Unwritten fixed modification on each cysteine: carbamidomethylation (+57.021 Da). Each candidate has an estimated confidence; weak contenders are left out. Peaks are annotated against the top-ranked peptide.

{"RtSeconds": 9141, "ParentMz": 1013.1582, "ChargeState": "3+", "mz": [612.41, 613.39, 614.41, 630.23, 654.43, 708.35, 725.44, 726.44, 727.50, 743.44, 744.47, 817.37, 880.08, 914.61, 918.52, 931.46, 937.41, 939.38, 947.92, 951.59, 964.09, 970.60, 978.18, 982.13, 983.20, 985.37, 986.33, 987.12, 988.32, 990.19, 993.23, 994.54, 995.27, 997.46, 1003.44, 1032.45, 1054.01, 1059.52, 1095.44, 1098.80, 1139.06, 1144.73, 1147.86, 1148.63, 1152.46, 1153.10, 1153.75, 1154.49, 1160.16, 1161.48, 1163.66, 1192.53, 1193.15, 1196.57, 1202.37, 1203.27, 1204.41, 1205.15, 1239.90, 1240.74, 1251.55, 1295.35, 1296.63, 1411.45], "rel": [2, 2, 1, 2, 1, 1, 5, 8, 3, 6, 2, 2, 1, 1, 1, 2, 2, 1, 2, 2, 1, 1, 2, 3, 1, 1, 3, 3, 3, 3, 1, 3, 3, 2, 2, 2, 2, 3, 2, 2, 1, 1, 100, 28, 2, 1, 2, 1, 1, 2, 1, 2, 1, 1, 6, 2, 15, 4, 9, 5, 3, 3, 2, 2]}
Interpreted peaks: 1161.48 = y(10), 990.19 = y(17)^2+, 1059.52 = b(9), 1003.44 = b(17)^2+, 994.54 = b(17)-H2O^2+
Peptide: TFKALQQNQPFIFDVVETNYGN(deam)GYDK
Match confidence: 80%
Observed mass: 3036.453 Da

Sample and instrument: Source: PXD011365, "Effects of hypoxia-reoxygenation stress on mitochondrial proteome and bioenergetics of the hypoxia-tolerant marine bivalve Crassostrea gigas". The biological material was derived from Magallana gigas. Sample conditions: material: gill mitochondria; extract: phosphoprotein-enriched mitochondrial proteins. Digestion protease: trypsin. Ions fragmented via CID. Fragment tolerance: 0.5 m/z.